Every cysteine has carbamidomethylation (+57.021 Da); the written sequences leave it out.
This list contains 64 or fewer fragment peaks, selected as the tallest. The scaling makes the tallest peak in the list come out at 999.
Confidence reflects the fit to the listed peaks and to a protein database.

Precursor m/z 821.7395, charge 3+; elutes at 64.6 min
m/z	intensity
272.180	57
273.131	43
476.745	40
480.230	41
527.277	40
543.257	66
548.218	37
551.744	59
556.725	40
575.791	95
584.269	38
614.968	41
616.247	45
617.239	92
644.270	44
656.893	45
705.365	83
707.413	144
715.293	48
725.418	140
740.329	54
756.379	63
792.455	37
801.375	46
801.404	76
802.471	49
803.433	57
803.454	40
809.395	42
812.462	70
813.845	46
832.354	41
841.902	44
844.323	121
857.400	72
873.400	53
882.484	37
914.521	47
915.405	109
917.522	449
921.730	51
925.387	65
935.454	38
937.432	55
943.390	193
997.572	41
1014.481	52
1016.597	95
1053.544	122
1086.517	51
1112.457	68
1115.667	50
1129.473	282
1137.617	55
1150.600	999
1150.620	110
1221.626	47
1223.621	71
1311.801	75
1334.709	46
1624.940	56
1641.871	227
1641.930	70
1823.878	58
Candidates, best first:
1. NNPTQCEVWIAPPSLYLMMAK (good)
Mods: only the fixed ones | Theoretical neutral mass: 2462.1796 Da | Precursor error: +6.9 ppm | Cleavages seen: 8 of 20 | From protein: Triosephosphate isomerase (tpiA, A0A3M7L7U7) | Species: Chryseobacterium nematophagum
Peak assignments:
272.180	57	?
273.131	43	?
476.745	40	?
480.230	41	y_4
527.277	40	y_9^2
543.257	66	?
548.218	37	?
551.744	59	?
556.725	40	?
575.791	95	?
584.269	38	?
614.968	41	?
616.247	45	?
617.239	92	?
644.270	44	?
656.893	45	?
705.365	83	int. PSLYLM
707.413	144	?
715.293	48	?
725.418	140	?
740.329	54	?
756.379	63	y_6
792.455	37	?
801.375	46	?
801.404	76	?
802.471	49	?
803.433	57	?
803.454	40	?
809.395	42	?
812.462	70	?
813.845	46	?
832.354	41	?
841.902	44	?
844.323	121	b_7
857.400	72	?
873.400	53	?
882.484	37	?
914.521	47	?
915.405	109	?
917.522	449	?
921.730	51	?
925.387	65	b_8-H2O
935.454	38	?
937.432	55	?
943.390	193	b_8
997.572	41	?
1014.481	52	?
1016.597	95	?
1053.544	122	y_9
1086.517	51	?
1112.457	68	b_9-NH3
1115.667	50	?
1129.473	282	b_9
1137.617	55	?
1150.600	999	y_10
1150.620	110	?
1221.626	47	y_11
1223.621	71	?
1311.801	75	?
1334.709	46	y_12
1624.940	56	?
1641.871	227	?
1641.930	70	?
1823.878	58	?

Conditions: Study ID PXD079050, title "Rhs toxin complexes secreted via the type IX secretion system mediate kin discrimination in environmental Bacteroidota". The material is from Chryseobacterium nematophagum. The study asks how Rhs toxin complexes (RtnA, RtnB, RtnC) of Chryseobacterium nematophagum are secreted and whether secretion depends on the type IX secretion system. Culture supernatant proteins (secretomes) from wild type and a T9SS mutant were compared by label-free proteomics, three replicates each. Sample details: material: culture supernatant (secreted proteins); time: overnight culture; extract: TCA precipitation. Digestion: trypsin. Run on timsTOF HT.